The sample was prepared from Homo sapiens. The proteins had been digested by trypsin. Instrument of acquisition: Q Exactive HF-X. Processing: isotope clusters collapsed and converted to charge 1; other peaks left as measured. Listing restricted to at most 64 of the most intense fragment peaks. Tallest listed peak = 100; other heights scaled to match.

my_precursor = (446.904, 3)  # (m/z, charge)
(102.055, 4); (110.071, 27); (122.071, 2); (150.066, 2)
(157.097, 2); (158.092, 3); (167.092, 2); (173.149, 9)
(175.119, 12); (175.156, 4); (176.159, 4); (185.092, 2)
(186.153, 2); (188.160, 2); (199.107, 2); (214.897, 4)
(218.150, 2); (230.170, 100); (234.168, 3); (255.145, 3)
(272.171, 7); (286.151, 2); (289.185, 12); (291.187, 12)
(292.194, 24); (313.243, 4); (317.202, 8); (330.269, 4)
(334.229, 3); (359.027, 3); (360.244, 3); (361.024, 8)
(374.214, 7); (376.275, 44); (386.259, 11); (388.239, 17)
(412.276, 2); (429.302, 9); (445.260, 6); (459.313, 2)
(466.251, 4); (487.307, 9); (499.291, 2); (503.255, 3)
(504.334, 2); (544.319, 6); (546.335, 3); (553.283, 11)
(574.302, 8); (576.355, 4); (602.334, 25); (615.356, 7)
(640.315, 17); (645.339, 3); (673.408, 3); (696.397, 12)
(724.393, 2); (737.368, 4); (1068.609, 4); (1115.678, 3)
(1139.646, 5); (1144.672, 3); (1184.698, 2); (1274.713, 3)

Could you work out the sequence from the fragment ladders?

A precursor at m/z 446.904 with charge 3+ means a neutral mass of 1337.690 Da.

y series, C-terminal end first, starting from the mass of water plus a proton (19.018):
y1 175.119: +156.101 = R
y2 272.171: +97.052 = P
y4 466.251: +194.080 = a gap that fits G + H (order open)
y5 553.283: +87.032 = S
y6 640.315: +87.032 = S
y7 737.368: +97.053 = P
From the last y ion up to MH+: 601.33 = a mass that would fit W + W, after taking off the terminal +229.16

From a start of one proton (1.007), the b ions read from the N-terminal end:
b1 317.202: +316.195 = S with the terminal +229.16
b2 388.239: +71.037 = A
b3 487.307: +99.068 = V
b4 602.334: +115.027 = D

These steps get as far as (tmt)-SAVDPSS[194.080]PR, leaving the gaps open.

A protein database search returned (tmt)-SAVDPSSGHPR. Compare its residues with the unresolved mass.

GH accounts for the 194.080 gap (calc. 194.080).
Peptide mass: 1337.689 Da (calculated).

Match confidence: confident, 99%
Peak assignments: 110.071 is H immonium, 158.092 is y(1)-NH3, 175.119 is y(1), 230.170 is tag ion, 255.145 is y(2)-NH3, 272.171 is y(2), 317.202 is b(1), 360.244 is a(2), 388.239 is b(2), 459.313 is a(3), 466.251 is y(4), 487.307 is b(3), 553.283 is y(5), 602.334 is b(4), 640.315 is y(6), 737.368 is y(7)